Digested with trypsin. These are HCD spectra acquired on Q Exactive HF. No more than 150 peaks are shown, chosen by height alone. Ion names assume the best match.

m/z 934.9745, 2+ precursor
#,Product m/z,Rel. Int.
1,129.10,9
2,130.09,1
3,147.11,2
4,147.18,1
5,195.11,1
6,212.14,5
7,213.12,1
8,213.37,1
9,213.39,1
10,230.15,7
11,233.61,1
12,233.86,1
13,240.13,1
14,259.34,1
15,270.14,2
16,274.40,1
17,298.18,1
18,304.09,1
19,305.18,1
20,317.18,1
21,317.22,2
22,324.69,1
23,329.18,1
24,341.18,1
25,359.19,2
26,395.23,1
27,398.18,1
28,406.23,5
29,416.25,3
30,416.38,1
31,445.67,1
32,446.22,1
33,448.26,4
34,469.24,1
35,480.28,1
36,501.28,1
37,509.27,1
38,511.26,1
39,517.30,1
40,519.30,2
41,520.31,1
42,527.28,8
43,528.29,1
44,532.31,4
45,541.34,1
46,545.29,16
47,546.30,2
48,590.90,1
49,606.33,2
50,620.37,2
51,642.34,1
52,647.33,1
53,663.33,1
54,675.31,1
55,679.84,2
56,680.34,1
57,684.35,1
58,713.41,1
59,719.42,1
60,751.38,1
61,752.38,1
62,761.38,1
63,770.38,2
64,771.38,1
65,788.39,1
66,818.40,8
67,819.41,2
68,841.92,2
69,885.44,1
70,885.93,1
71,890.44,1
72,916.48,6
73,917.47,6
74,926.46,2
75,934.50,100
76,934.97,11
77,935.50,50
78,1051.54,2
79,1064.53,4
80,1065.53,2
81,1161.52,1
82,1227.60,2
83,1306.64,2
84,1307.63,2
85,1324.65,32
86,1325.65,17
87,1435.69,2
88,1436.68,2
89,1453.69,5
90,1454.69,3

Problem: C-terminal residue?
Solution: Lysine (K)

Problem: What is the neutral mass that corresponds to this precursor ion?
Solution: 1867.934 Da; that is (m/z − 1.00728) times 2.

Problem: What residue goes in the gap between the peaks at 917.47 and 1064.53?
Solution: The residue matching the gap of 147.06 is phenylalanine (F), residue mass 147.07.

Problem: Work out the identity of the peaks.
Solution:
147.11 → y1 +K
532.31 → y5
761.38 → y7 +ND
818.40 → y8 +G
917.47 → y9 +V
1064.53 → y10 +F
1227.60 → y11 +Y
1324.65 → y12 +P
1453.69 → y13 +E
841.92 → y15²⁺ +TK
885.44 → y16²⁺ +S
416.25 → b4
545.29 → b5 +E
1051.54 → b9
129.10 → y1-H2O
130.09 → y1-NH3
1306.64 → y12-H2O
1307.63 → y12-NH3
1435.69 → y13-H2O
270.14 → b3-H2O
527.28 → b5-H2O
517.30 → a5
926.46 → precursor-NH3²⁺
934.97 → precursor²⁺
212.14 → int TK-H2O
230.15 → int TK
317.18 → int STK
341.18 → int TKE-H2O
359.19 → int TKE
446.22 → int STKE
528.29 → b5-H2O M+1
546.30 → b5 M+1
819.41 → y8 M+1
1065.53 → y10 M+1
1325.65 → y12 M+1
1454.69 → y13 M+1

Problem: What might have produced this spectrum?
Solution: {"VSTKEPYFVGNDNASIK": "99%"}

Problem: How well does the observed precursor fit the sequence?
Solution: Since the calculated m/z is 934.9731, the error works out to +1.5 ppm.

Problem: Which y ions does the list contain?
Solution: y1, y5, y7, y8, y9, y10, y11, y12, y13, y15 and y16.